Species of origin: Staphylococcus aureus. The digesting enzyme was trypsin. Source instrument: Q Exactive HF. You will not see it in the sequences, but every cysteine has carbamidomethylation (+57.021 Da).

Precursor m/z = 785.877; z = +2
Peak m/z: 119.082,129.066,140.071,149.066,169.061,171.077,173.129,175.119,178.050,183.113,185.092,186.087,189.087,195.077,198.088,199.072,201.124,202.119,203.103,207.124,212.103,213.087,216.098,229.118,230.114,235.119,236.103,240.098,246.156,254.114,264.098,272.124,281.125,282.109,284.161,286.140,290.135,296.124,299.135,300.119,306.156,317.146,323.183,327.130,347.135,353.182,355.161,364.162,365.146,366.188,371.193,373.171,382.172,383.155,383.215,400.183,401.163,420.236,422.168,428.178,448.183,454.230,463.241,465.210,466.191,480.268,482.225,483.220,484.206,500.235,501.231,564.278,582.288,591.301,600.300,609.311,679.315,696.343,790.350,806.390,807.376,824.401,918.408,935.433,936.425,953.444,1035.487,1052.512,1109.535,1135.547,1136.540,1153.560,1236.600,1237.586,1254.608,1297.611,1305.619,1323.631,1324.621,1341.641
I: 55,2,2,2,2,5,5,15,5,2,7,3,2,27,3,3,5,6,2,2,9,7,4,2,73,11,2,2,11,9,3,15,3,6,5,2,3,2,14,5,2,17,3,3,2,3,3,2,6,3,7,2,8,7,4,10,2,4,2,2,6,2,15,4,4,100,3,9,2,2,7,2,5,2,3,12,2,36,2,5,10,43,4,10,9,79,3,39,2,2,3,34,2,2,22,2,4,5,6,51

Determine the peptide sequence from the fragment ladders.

From precursor m/z 785.877 and charge 2+, the neutral mass comes to 1569.739 Da.

Reading from the C-terminal end, the y series starts at water plus a proton (19.018):
y1 175.119: +156.101 = R
y2 246.156: +71.037 = A
y3 383.215: +137.059 = H
y4 480.268: +97.053 = P
y5 609.311: +129.043 = E
y6 696.343: +87.032 = S
y7 824.401: +128.058 = Q
y8 953.444: +129.043 = E
y9 1052.512: +99.068 = V
y10 1153.560: +101.048 = T
y11 1254.608: +101.048 = T
y12 1341.641: +87.033 = S
Taking the last y ion from MH+ leaves 229.11 = maybe Q + T; order not shown

b ions, from the N-terminus, starting at a proton (1.007):
b2 230.114: +229.107 = maybe Q + T; order not shown
b3 317.146: +87.032 = S

That gives [229.107 Da]STTVEQSEPHAR; these steps do not settle the rest.

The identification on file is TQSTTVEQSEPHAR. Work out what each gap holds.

- TQ: calculated 229.106, observed 229.107
Peptide mass: 1569.738 Da (calculated).

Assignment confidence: high
Annotated peaks: 175.119 [y1 +R]; 246.156 [y2 +A]; 383.215 [y3 +H]; 480.268 [y4 +P]; 609.311 [y5 +E]; 696.343 [y6 +S]; 824.401 [y7 +Q]; 953.444 [y8 +E]; 1052.512 [y9 +V]; 1153.560 [y10 +T]; 1254.608 [y11 +T]; 1341.641 [y12 +S]; 230.114 [b2 +TQ]; 317.146 [b3 +S]; 366.188 [y3-NH3]; 463.241 [y4-NH3]; 591.301 [y5-H2O]; 679.315 [y6-NH3]; 806.390 [y7-H2O]; 807.376 [y7-NH3]; 935.433 [y8-H2O]; 936.425 [y8-NH3]; 1035.487 [y9-NH3]; 1135.547 [y10-H2O]; 1136.540 [y10-NH3]; 1236.600 [y11-H2O]; 1237.586 [y11-NH3]; 1323.631 [y12-H2O]; 1324.621 [y12-NH3]; 212.103 [b2-H2O]; 213.087 [b2-NH3]; 299.135 [b3-H2O]; 300.119 [b3-NH3]; 400.183 [b4-H2O]; 401.163 [b4-NH3]; 501.231 [b5-H2O]; 600.300 [b6-H2O]; 202.119 [a2]; 171.077 [internal ST-H2O]; 173.129 [internal TV-CO]; 183.113 [internal TV-H2O]; 185.092 [internal TT-H2O]; 189.087 [internal ST]; 198.088 [internal QS-H2O]; 201.124 [internal TV]; 203.103 [internal TT]; 207.124 [internal PH-CO]; 216.098 [internal QS]; 229.118 [internal VE]; 235.119 [internal PH]; 272.124 [internal STT-H2O]; 290.135 [internal STT]; 306.156 [internal PHA]; 364.162 [internal EPH]